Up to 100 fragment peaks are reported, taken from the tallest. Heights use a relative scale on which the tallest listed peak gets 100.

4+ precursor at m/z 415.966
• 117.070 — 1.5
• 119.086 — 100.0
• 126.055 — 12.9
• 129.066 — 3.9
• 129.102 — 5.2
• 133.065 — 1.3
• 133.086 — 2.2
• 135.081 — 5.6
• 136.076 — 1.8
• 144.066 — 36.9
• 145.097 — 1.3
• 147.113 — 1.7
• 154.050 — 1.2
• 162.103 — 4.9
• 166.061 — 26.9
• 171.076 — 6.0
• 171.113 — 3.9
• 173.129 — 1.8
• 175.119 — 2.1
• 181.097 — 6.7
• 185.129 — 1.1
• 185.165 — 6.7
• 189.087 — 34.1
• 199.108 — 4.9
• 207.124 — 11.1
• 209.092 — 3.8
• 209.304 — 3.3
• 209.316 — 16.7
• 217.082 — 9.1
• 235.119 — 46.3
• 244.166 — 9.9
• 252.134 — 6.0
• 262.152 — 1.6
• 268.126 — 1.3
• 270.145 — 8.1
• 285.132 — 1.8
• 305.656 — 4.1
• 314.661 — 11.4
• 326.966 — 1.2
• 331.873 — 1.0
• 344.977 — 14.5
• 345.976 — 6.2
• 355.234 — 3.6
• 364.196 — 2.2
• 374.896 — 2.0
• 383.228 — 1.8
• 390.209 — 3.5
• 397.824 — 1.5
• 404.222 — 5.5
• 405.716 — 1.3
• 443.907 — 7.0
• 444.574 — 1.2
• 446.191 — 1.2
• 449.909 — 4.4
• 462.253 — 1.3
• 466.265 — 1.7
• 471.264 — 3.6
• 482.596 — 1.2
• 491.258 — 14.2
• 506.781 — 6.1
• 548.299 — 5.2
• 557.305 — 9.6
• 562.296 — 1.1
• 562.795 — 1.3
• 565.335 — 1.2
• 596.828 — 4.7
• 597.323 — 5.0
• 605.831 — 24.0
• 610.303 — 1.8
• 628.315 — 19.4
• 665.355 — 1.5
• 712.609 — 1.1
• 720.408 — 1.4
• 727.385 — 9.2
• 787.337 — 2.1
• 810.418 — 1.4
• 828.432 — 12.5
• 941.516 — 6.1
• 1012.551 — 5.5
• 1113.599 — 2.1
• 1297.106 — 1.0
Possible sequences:
1. DTPHPTALTVHTQSR: high, 99%
Formula: C70H113N23O24
Share of listed intensity explained: 37%
Bond coverage: 13 of 14
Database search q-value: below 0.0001
From protein: DUF971 domain-containing protein (H16_A0444, Q0KEH7)
Taxon: Cupriavidus necator
Precursor neutral mass: 1659.835 Da
Peaks accounted for:
175.12  y1
189.09  a2
217.08  b2
252.13  int. PTA-H2O
262.15  y2
270.15  int. PTA
305.66  y5-H2O^2
314.66  y5^2
364.20  y6^2
383.23  int. PTAL
390.21  y3
404.22  y11^3
405.72  y7-H2O^2
449.91  y12^3
462.25  y8-H2O^2
471.26  y8^2
491.26  y4
506.78  y9^2
548.30  y10-H2O^2
557.31  y10^2
596.83  y11-H2O^2
597.32  y11-NH3^2
605.83  y11^2
610.30  y5-H2O
628.32  y5
665.36  y12-H2O^2
727.39  y6
810.42  y7-H2O
828.43  y7
941.52  y8
1012.55  y9
1113.60  y10

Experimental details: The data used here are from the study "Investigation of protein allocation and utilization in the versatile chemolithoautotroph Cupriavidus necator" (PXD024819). Sample origin: Cupriavidus necator H16. Sample conditions: strain: H16 (DSM 428); genome: GCA_000009285.2; material: whole cells; setting: chemostat steady state; medium: minimal medium, ammonium limitation (fructose carbon source); dilution rate: 0.20 per hour. The proteins were cleaved with trypsin. Spectra were acquired by HCD fragmentation; the instrument was Q Exactive HF.